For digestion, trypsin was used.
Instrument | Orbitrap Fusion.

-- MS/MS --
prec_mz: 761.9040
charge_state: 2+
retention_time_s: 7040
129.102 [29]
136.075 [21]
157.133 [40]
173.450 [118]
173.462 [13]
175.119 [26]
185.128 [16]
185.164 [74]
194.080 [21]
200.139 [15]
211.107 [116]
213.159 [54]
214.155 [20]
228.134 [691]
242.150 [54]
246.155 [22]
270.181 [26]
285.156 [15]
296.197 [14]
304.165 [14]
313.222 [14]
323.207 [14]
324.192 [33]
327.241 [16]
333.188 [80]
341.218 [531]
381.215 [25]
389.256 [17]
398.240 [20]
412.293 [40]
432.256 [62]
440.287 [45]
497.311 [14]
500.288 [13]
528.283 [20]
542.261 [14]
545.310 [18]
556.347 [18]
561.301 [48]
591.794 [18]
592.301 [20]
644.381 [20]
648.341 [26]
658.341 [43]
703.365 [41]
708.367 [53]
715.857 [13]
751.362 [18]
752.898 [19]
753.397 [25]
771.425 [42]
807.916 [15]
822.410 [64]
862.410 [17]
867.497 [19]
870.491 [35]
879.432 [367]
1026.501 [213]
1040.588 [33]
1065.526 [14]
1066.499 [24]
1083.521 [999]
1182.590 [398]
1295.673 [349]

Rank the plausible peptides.
VQLVGFGNFEVSAR, probability 99%

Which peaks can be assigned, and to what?
1083.521 y_10
228.134 b_2
341.218 b_3
1182.590 y_11
879.432 y_8
1295.673 y_12
1026.501 y_9
211.107 b_2-NH3
333.188 y_3
185.164 int(LV-CO)
822.410 y_7
432.256 y_4
242.150 int(QL)
213.159 int(LV)
708.367 y_6
561.301 y_5
440.287 b_4
703.365 y_13-H2O(2+)
412.293 a_4
324.192 b_3-NH3
648.341 y_12(2+)
270.181 int(LVG)
175.119 y_1
753.397 precursor-NH3(2+)
1066.499 y_10-NH3
246.155 y_2
644.381 b_6
398.240 int(QLVG)
214.155 int(QL-CO)
592.301 y_11(2+)+i
752.898 precursor-H2O(2+)
591.794 y_11(2+)
862.410 y_8-NH3
200.139 a_2
497.311 b_5
542.261 y_10(2+)
313.222 a_3
304.165 int(VGF)
323.207 b_3-H2O